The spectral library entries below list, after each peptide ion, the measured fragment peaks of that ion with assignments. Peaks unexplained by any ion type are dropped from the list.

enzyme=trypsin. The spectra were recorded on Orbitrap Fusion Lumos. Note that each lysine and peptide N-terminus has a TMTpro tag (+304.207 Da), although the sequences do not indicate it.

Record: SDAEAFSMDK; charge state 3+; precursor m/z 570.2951
305.214 36 tag ion
451.319 96 y1
507.272 32 b2
566.346 80 y2
578.310 38 b3
679.370 14 y3-H2O
697.385 28 y3
707.352 100 b4
750.394 11 a5
778.386 87 b5
784.417 30 y4
Reliability: 0.99

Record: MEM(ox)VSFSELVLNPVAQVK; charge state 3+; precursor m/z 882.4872
120.080 19 Imm-F
169.133 15 internal PV-CO
197.128 13 internal PV
217.082 8 internal SE
217.096 8 internal SF-H2O
235.107 6 internal SF
268.165 10 internal PVA
305.215 10 tag ion
311.171 6 internal NPV
330.166 9 internal SEL
396.223 15 internal PVAQ
451.320 98 y1
473.305 24 y6^2+
550.388 53 y2
565.299 15 b2
661.421 13 y3-NH3
678.448 46 y3
712.332 43 b3
747.402 10 b4-CH4SO
749.484 80 y4
811.399 45 b4
848.553 16 y5
880.422 33 b5-H2O
898.431 36 b5
945.604 100 y6
1027.491 11 b6-H2O
1045.500 29 b6
1059.648 27 y7
1114.521 7 b7-H2O
1132.532 6 b7
1172.733 10 y8
1197.580 12 b8-CH4SO
1243.562 6 b8-H2O
1244.565 7 b8-H2O 13C
1261.579 40 b8
1310.665 7 b9-CH4SO
1374.652 23 b9
1473.732 14 b10
Reliability: 0.95

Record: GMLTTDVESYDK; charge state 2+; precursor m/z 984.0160
305.214 22 tag ion
362.236 20 b1
451.318 90 y1
465.280 16 a2
493.272 38 b2
566.344 45 y2
578.367 8 a3
606.359 46 b3
707.403 18 b4
729.406 19 y3
816.440 48 y4
923.479 100 b6
945.479 34 y5
975.010 16 prec-H2O^2+
1022.547 33 b7
1044.546 41 y6
1151.585 49 b8
1238.618 18 b9
1260.623 17 y8
1361.672 20 y9
1401.687 11 b10
1516.710 22 b11
Reliability: 0.99

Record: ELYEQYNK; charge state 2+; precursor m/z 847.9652
305.214 67 tag ion
434.255 82 b1
451.321 72 y1
547.342 45 b2
565.361 46 y2
710.402 39 b3
728.424 42 y3
839.447 100 b4
856.480 63 y4
967.502 57 b5
985.527 44 y5
1130.574 53 b6
1244.611 34 b7
Reliability: 0.99

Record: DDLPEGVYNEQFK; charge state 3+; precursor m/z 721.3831
136.075 24 Imm-Y
227.102 9 internal PE
244.092 5 internal NE
278.113 9 internal YN
284.124 19 internal PEG
305.214 7 tag ion
372.152 3 internal NEQ
383.191 3 internal PEGV
407.155 8 internal YNE
420.241 6 b1
451.319 58 y1
535.267 47 b2
598.387 57 y2
620.358 6 a3
648.352 100 b3
708.433 5 y3-H2O
709.419 11 y3-NH3
726.446 18 y3
837.481 5 y4-H2O
855.489 10 y4
874.447 17 b5
931.467 62 b6
952.509 4 y5-NH3
969.531 10 y5
1002.538 8 a7
1030.536 37 b7
1115.564 4 y6-NH3
1132.598 3 y6
1193.600 6 b8
Reliability: 0.99